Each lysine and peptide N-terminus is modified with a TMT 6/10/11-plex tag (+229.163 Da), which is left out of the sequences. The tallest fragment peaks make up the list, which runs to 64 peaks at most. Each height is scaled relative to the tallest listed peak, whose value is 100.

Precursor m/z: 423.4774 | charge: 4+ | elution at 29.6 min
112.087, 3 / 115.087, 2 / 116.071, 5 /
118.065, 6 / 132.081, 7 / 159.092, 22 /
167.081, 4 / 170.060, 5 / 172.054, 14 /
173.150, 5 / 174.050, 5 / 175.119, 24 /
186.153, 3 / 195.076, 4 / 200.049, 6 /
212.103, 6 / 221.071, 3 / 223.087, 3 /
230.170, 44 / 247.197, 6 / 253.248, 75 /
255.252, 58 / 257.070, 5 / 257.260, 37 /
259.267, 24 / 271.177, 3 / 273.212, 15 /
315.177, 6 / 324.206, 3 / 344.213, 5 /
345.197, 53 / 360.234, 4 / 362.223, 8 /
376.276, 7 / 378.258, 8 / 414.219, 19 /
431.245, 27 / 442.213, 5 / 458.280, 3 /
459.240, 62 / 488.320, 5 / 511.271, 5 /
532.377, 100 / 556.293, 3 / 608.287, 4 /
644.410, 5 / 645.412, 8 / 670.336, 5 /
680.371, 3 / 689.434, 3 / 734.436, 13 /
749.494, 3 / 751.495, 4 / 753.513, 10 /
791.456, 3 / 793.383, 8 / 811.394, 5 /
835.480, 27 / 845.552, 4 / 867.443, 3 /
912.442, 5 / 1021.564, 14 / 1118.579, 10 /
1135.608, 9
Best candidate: DNPNWTSDKR [0.99]
Molecular formula: C67[13C]8H117N19[15N]2O23
Calculated mass: 1689.8840 Da
Error: -2.1 ppm
Intensity explained: 50%
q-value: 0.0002
Precursor neutral mass: 1689.880 Da
Fragment ions: 175.119 = y1; 532.377 = y2; 324.206 = y3²⁺; 734.436 = y4; 835.480 = y5; 1021.564 = y6; 1135.608 = y7; 345.197 = b1; 459.240 = b2; 556.293 = b3; 670.336 = b4; 1118.579 = y7-NH3; 442.213 = b2-NH3; 431.245 = a2; 212.103 = int NP; 112.087 = imm(R-NH3); 159.092 = imm(W); 230.170 = cleaved tag

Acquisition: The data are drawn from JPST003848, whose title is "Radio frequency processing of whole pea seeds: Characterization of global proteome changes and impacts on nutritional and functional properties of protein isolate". Taxonomy: Lathyrus oleraceus subsp. oleraceus. Experimental condition: material: seed protein isolate. The peptides result from digestion with trypsin. Source instrument: Q Exactive.